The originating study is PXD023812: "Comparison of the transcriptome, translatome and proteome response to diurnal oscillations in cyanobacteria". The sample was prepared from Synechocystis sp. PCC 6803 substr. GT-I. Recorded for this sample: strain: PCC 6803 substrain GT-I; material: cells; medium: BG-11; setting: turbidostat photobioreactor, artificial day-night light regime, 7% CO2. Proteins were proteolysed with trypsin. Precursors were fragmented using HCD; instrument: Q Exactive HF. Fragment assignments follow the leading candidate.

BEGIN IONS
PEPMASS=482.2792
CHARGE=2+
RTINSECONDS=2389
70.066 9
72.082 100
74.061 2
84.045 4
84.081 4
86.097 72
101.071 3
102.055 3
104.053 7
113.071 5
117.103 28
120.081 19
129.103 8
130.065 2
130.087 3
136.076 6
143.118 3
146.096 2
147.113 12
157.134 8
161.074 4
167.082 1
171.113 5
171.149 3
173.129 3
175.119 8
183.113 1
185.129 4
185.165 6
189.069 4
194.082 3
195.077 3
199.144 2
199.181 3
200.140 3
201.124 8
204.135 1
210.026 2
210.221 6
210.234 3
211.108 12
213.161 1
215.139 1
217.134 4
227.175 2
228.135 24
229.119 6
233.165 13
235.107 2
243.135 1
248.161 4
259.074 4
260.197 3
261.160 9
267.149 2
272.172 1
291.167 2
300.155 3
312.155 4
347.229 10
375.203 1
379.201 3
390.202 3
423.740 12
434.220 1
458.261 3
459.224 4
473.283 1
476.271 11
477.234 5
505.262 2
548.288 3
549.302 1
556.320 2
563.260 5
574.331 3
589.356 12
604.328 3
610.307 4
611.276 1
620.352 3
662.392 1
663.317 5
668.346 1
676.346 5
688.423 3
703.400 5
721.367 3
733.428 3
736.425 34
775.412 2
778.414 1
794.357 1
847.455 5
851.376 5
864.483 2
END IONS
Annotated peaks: y(1) = 147.113, y(2) = 260.197, y(3) = 347.229, y(4) = 476.271, y(5) = 589.356, y(6) = 736.425, y(7) = 864.483, b(2) = 228.135, b(3) = 375.203, y(1)-H2O = 129.103, y(1)-NH3 = 130.087, y(4)-H2O = 458.261, y(7)-NH3 = 847.455, y(7)-H2O++ = 423.740, b(2)-NH3 = 211.108, a(2) = 200.140, SL-CO internal = 173.129, SL-H2O internal = 183.113, SL internal = 201.124, IE-CO internal = 215.139, FI-CO internal = 233.165, IE internal = 243.135, FI internal = 261.160, FIE internal = 390.202, FIES internal = 477.234, Imm-V = 72.082, Imm-E-H2O = 84.045, Imm-K-NH3 = 84.081, Imm-L/I = 86.097, Imm-Q = 101.071, Imm-E = 102.055, Imm-F = 120.081
Leading candidate: VQFIESLK, 0.99
Modified residues: none | Chemical formula: C45H74N10O13 | Calculated monoisotopic mass: 962.5437 Da | Precursor mass error: +0.2 ppm | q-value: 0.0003 | Observed mass: 962.544 Da | Order not shown by the fragments: none